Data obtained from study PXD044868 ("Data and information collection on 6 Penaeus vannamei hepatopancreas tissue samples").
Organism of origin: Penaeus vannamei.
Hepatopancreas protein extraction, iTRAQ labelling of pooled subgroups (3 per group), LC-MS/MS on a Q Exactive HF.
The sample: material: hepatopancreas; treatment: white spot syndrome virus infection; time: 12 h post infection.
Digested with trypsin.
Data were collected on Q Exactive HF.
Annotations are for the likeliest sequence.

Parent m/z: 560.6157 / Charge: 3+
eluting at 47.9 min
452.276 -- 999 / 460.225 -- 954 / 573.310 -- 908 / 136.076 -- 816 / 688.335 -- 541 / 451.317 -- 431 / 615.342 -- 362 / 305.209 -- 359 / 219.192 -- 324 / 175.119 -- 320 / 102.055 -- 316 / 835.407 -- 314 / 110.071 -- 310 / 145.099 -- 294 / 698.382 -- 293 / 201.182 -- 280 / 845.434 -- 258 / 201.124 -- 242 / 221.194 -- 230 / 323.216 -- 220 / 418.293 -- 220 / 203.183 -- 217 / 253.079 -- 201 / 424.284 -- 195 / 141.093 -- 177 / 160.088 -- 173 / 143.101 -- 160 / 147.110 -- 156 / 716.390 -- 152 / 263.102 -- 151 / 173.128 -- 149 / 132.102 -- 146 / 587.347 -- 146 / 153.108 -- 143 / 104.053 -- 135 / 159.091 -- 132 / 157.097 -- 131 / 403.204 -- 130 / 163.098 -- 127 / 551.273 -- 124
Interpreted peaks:
| m/z | ion |
|---|---|
| 452.276 | b1 |
| 460.225 | y4 |
| 573.310 | y5 |
| 136.076 | Imm-Y |
| 688.335 | y6 |
| 615.342 | b2 |
| 175.119 | y1 |
| 102.055 | Imm-E |
| 835.407 | y7 |
| 698.382 | b3-H2O |
| 845.434 | b4 |
| 424.284 | a1 |
| 716.390 | b3 |
| 263.102 | int FD |
| 587.347 | a2 |
| 403.204 | y3 |
Proposed sequence: (+304.21)-FYTEFDLGNNR
Est. probability: 0.99
PTMs: an iTRAQ 8-plex tag on the N-terminus | Elemental formula: C69[13C]7H110N19[15N]O23 | Mass error: -0.3 ppm | Intensity explained: 57% | Backbone bonds with an ion: 9 of 10 | Precursor neutral mass: 1678.825 Da | Stretches of unproven order: none